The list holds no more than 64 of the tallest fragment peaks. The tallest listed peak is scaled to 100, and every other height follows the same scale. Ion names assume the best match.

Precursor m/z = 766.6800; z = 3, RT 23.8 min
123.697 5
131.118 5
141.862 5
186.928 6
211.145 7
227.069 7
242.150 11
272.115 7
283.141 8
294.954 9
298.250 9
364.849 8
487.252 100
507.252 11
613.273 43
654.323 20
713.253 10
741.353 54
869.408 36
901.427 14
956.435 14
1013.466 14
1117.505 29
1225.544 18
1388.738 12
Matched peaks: 507.252 [y5], 654.323 [y6 +F], 741.353 [y7 +S], 869.408 [y9 +GA], 956.435 [y10 +S], 1013.466 [y11 +G], 1225.544 [y13 +PD], 613.273 [y13(2+)], 242.150 [b2 +LQ]
Best candidate: LQSNSATQQDPDGSGASFSSSAR (confidence 0.90)
Mods: none
Molecular formula: C91H144N30O40
Matched intensity: 48%
Protein match: Zinc finger protein 408 (ZNF408, Q9H9D4)
Residues whose order the peaks leave open: L1-Q2, S3-D10, P11-D12, G15-A16, S19-R23

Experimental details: Organism: Homo sapiens. For these spectra the fragmentation method was HCD.